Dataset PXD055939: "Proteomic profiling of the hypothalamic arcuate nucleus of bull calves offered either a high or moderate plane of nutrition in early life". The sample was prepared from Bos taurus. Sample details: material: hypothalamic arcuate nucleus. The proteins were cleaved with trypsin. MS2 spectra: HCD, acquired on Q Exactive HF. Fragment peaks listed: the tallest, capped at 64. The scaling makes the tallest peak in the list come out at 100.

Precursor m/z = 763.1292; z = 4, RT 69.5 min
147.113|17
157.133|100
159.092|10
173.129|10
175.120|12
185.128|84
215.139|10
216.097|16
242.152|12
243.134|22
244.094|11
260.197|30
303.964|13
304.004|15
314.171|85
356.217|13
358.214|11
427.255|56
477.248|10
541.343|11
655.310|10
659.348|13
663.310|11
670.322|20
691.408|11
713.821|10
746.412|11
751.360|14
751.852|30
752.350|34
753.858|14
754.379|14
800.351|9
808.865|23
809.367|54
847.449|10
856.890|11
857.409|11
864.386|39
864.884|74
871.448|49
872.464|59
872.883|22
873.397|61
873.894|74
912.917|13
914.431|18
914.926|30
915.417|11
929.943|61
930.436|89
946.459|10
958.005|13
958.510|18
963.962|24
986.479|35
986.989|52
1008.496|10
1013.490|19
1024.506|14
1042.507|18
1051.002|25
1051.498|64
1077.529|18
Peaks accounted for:
  175.120 y1
  659.348 y5
  914.431 y15^2+
  963.962 y16^2+
  1013.490 y17^2+
  1077.529 y19^2+
  655.310 b8
  1024.506 b12
  751.360 b9-NH3
  914.926 y15^2+ iso1
Likeliest peptide: AQGAAQGAIQGAVVDTQDTEQTLHQVQER, probable, 90%
Theoretical neutral mass: 3048.4861 Da
From protein: Laminin subunit beta-2 (LAMB2, E1BDK6)
Protein's organism: Bos taurus
Precursor neutral mass: 3048.488 Da
Order not shown by the fragments: A1-A8, I9-Q10, G11-A12, D15-H24, Q25-E28